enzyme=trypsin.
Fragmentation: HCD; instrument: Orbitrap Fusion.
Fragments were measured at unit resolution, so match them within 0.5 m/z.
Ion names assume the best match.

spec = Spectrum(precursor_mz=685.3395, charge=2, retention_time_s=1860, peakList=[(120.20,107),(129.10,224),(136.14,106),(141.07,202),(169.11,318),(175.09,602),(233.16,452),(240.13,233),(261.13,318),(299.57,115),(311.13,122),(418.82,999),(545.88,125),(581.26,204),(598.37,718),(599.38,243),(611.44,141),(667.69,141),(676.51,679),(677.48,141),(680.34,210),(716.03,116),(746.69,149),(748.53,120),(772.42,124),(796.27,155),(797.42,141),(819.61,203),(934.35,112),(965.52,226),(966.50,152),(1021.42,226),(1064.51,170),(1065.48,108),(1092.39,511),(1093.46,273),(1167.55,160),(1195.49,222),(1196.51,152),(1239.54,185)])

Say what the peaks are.
175.09 y1+, 581.26 y5+, 680.34 y6+, 418.82 y7++, 261.13 b2+, 1064.51 b10+, 1195.49 b11+, 598.37 b11++, 934.35 y8-NH3+, 1021.42 y9-NH3+, 1239.54 y11-NH3+, 772.42 b7-NH3+, 233.16 a2+, 1167.55 a11+, 676.51 precursor-H2O++, 120.20 immonium F, 1065.48 b10+ M+1, 1196.51 b11+ M+1

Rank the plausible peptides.
IFASDRVSGMMR
Est. probability: 0.99

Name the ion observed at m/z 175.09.
The ion observed at m/z 175.09 is y1+. It represents the last residue (R), charge 1+.

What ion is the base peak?
mz=418.82; ion=y7++; description=the last 7 residues (RVSGMMR), charge 2+